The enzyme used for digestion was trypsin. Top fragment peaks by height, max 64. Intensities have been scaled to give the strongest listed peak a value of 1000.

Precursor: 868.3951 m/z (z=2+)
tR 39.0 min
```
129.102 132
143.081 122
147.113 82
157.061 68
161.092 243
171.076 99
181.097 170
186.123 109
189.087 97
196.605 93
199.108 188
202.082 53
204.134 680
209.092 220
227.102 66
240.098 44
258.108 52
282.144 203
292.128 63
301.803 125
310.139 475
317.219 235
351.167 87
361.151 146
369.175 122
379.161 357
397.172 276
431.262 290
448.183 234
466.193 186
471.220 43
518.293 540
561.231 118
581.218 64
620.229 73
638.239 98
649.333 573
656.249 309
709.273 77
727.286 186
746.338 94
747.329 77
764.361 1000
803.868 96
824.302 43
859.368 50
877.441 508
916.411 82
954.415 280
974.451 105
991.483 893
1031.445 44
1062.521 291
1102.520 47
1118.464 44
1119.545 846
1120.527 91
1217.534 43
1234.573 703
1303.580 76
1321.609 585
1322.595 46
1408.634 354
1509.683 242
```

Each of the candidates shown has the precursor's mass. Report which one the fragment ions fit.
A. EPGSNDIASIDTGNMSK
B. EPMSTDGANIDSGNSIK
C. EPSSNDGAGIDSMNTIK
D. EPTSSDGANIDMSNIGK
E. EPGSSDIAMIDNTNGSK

(D)

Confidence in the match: secure
Explained peaks: y1 = 147.113, y2 = 204.134, y3 = 317.219, y4 = 431.262, y5 = 518.293, y6 = 649.333, y7 = 764.361, y8 = 877.441, y9 = 991.483, y10 = 1062.521, y11 = 1119.545, y12 = 1234.573, y13 = 1321.609, y14 = 1408.634, y15 = 1509.683, y16++ = 803.868, b2 = 227.102, y1-H2O = 129.102, y2-H2O = 186.123, y7-NH3 = 747.329, y11-NH3 = 1102.520, y12-NH3 = 1217.534, b2-H2O = 209.092, b3-H2O = 310.139, b4-H2O = 397.172, b7-H2O = 656.249, b8-H2O = 727.286, b10-H2O = 954.415, a2 = 199.108, int(TS-CO) = 161.092, int(TS-H2O) = 171.076, int(TS) = 189.087, int(SN) = 202.082